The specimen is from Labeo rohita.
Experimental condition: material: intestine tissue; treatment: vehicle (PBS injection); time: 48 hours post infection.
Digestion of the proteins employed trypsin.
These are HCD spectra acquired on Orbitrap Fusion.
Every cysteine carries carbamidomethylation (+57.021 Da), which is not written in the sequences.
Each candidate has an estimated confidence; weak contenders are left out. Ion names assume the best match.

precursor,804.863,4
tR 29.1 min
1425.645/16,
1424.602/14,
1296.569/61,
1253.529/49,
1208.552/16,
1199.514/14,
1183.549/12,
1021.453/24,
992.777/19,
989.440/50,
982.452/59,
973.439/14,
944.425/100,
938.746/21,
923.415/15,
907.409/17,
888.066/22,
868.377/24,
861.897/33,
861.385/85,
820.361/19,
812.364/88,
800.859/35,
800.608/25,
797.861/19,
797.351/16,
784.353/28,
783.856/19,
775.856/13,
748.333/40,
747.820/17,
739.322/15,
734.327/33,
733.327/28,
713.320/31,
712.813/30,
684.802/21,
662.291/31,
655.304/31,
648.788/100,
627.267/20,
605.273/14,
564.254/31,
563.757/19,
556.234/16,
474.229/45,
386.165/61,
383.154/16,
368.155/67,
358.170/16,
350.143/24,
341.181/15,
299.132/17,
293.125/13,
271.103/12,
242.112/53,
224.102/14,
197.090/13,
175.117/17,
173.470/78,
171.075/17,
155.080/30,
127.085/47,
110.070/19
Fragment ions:
| m/z | ion |
|---|---|
| 110.070 | Imm-H |
| 127.085 | a2 |
| 155.080 | b2 |
| 171.075 | internal-P[Oxidation]G |
| 175.117 | y1 |
| 224.102 | b3-H2O |
| 242.112 | b3 |
| 299.132 | b4 |
| 341.181 | internal-P[Oxidation]GAV |
| 358.170 | a5 |
| 368.155 | b5-H2O |
| 383.154 | internal-P[Oxidation]GPD |
| 386.165 | b5 |
| 474.229 | y4 |
| 556.234 | b7 |
| 563.757 | y11++ |
| 605.273 | y5 |
| 627.267 | b14++ |
| 648.788 | y13++ |
| 655.304 | y22+++ |
| 662.291 | y6 |
| 712.813 | y15++ |
| 713.320 | y15++ iso1 |
| 733.327 | y7 |
| 747.820 | b17++ |
| 748.333 | y16++ |
| 783.856 | y17++ |
| 784.353 | y17++ iso1 |
| 797.351 | b18++ |
| 800.608 | parent-NH3++++ |
| 800.859 | parent-NH3++++ iso1 |
| 812.364 | y18++ |
| 861.385 | y9 |
| 861.897 | y19++ |
| 944.425 | y31+++ |
| 973.439 | y32+++ |
| 982.452 | y22++ |
| 989.440 | y10 |
| 1021.453 | y34+++ |
| 1253.529 | b14 |
| 1296.569 | y13 |
Peptide: GPSGSP[Oxidation]GPDGNKGEP[Oxidation]GAVGAAGAP[Oxidation]GHQGAAGMP[Oxidation]GER (confidence 0.70)
Measured neutral mass: 3215.423 Da